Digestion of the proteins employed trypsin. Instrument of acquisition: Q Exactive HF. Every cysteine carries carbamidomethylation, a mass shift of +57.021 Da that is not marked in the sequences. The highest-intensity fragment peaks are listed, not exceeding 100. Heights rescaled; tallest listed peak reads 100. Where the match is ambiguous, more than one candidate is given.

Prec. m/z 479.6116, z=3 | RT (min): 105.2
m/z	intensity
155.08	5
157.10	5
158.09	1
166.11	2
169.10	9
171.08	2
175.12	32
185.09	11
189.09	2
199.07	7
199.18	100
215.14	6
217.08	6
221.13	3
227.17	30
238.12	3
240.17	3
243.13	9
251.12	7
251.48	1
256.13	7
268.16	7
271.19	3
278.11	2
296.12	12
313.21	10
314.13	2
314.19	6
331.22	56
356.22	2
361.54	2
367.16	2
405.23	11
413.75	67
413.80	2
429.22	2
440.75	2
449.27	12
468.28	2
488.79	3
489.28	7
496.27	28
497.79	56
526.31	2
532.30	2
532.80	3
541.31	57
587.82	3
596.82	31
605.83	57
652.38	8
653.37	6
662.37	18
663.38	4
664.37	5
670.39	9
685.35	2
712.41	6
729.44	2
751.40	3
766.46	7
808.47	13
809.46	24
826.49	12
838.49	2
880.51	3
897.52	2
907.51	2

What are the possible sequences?
LLESPAPGIIDRR (0.99)

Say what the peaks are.
175.12 = y1 | 331.22 = y2 | 166.11 = y2^2 | 729.44 = y6 | 826.49 = y7 | 413.75 = y7^2 | 897.52 = y8 | 449.27 = y8^2 | 497.79 = y9^2 | 541.31 = y10^2 | 605.83 = y11^2 | 662.37 = y12^2 | 227.17 = b2 | 356.22 = b3 | 158.09 = y1-17 | 313.21 = y2-18 | 314.19 = y2-17 | 429.22 = y3-17 | 712.41 = y6-17 | 808.47 = y7-18 | 809.46 = y7-17 | 405.23 = y7-17^2 | 440.75 = y8-17^2 | 488.79 = y9-18^2 | 489.28 = y9-17^2 | 532.30 = y10-18^2 | 596.82 = y11-18^2 | 653.37 = y12-18^2 | 199.18 = a2 | 155.08 = int(PG) | 157.10 = int(SP-28) | 169.10 = int(PA) | 185.09 = int(SP) | 189.09 = int(ES-28) | 199.07 = int(ES-18) | 215.14 = int(LE-28) | 217.08 = int(ES) | 238.12 = int(SPA-18) | 243.13 = int(LE) | 256.13 = int(SPA) | 268.16 = int(PGI) | 296.12 = int(ESP-18) | 314.13 = int(ESP) | 496.27 = int(PGIID) | 652.38 = int(PGIIDR) | 532.80 = y10-18^2+i

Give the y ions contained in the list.
y1, y2, y6, y7, y8, y9, y10, y11 and y12.

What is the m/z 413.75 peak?
m/z 413.75: y7^2, the last 7 residues (PGIIDRR), charge 2+.